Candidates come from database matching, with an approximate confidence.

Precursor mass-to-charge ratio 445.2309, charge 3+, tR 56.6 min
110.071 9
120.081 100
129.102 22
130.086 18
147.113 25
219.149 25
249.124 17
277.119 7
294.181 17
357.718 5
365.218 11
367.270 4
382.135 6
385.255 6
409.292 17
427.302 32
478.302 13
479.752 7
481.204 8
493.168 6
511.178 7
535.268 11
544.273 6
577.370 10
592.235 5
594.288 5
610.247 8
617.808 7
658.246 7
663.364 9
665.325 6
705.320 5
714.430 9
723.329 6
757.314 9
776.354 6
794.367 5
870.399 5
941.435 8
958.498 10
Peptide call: VFEDEHVLAFK (confidence 99%)
Share of listed intensity explained: 73%
Backbone bonds with an ion: 9 of 10
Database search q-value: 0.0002
Neutral mass: 1332.671 Da
Ion assignments: imm H = 110.071 | imm F = 120.081 | y1-H2O = 129.102 | y1-NH3 = 130.086 | y1 = 147.113 | a2 = 219.149 | int FE-CO = 249.124 | int FE = 277.119 | y2 = 294.181 | y6(2+) = 357.718 | y3 = 365.218 | int DEH = 382.135 | y4 = 478.302 | y8(2+) = 479.752 | int DEHV = 481.204 | int EDEH = 511.178 | y9-H2O(2+) = 535.268 | y9(2+) = 544.273 | y5 = 577.370 | b10(2+) = 594.288 | y10(2+) = 617.808 | y6 = 714.430 | b6 = 757.314 | y8 = 958.498

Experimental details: Cleavage enzyme: trypsin. Which instrument and fragmentation? Orbitrap Exploris 480 and HCD.